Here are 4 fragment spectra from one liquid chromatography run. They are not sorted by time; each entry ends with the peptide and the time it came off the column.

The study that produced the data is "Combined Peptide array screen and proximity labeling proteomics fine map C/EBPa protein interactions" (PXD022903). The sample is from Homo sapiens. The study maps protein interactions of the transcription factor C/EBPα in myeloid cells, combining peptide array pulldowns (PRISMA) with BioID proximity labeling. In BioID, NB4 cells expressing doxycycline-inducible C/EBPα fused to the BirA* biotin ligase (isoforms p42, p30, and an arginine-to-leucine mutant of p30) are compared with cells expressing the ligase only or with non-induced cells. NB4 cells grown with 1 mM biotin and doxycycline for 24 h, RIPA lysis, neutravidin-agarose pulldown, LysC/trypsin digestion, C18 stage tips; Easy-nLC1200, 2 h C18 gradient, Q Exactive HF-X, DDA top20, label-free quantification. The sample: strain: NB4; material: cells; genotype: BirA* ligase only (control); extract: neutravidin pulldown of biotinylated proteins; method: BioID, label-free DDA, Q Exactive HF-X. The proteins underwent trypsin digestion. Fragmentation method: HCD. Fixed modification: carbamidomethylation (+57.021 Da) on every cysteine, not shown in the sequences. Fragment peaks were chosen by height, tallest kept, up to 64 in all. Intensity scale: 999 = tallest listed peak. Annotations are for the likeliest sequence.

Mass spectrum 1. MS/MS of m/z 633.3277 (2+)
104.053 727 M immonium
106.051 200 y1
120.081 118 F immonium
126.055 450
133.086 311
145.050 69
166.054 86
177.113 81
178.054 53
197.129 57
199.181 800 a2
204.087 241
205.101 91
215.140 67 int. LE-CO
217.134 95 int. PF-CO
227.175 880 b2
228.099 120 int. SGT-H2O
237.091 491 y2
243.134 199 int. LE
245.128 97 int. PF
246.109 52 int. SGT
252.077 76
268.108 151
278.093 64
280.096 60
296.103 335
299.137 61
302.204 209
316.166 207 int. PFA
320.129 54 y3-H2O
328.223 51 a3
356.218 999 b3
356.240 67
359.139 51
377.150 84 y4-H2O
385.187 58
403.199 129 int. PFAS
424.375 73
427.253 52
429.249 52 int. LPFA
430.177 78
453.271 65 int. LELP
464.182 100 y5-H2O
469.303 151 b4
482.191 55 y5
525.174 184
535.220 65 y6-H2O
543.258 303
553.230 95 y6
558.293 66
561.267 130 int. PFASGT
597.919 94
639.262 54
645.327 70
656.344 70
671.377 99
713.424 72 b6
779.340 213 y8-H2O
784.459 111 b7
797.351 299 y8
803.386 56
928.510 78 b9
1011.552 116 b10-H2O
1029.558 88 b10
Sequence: ILELPFASGTMS (very high)
Recorded at 95.4 min

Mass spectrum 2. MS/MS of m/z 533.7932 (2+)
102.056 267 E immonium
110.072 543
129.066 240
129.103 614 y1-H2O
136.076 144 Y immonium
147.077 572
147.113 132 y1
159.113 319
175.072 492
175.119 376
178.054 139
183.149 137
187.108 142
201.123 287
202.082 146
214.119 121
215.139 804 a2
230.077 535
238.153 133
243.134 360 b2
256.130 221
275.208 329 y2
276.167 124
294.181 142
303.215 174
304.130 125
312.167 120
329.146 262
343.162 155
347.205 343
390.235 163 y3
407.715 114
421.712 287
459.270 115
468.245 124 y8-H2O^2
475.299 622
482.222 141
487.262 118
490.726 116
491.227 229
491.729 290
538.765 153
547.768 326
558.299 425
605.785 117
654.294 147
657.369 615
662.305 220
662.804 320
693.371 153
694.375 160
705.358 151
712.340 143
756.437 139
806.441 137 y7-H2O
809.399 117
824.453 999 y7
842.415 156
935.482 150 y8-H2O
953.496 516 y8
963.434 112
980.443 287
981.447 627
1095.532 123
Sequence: IEGTYIDKK (very high)
Recorded at 29.6 min

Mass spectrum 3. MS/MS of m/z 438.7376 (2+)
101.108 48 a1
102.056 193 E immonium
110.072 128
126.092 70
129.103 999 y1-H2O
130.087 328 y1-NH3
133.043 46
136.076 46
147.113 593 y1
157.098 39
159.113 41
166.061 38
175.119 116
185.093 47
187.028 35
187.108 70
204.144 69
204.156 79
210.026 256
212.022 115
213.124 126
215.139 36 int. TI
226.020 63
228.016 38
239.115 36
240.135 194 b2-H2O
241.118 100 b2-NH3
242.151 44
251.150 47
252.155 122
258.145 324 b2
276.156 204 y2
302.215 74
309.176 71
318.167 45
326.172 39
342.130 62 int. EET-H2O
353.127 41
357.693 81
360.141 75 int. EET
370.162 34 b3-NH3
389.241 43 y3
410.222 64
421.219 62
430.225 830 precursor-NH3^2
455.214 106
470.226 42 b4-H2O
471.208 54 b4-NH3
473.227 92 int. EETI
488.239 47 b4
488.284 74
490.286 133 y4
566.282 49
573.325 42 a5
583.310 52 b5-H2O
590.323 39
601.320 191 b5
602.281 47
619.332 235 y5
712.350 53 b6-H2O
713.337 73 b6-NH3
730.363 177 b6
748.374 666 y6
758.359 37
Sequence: KEETIEK (very high)
Recorded at 10.7 min

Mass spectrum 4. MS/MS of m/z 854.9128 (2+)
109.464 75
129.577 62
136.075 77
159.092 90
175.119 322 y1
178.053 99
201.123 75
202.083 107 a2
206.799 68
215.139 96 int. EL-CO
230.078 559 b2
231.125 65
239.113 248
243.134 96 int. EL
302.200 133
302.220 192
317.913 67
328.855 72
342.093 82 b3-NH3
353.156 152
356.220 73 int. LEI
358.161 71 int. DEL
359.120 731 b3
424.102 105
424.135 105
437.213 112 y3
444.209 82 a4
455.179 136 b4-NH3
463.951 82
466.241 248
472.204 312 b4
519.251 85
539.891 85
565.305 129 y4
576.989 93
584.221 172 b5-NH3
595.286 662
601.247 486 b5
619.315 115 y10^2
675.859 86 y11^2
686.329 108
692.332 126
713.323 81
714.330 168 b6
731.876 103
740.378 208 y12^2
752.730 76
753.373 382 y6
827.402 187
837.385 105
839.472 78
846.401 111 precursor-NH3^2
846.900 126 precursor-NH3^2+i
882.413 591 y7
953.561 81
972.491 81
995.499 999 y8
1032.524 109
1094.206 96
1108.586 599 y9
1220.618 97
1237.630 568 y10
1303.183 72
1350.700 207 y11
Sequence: NDELEIIEGMKFDR (very high)
Recorded at 89.8 min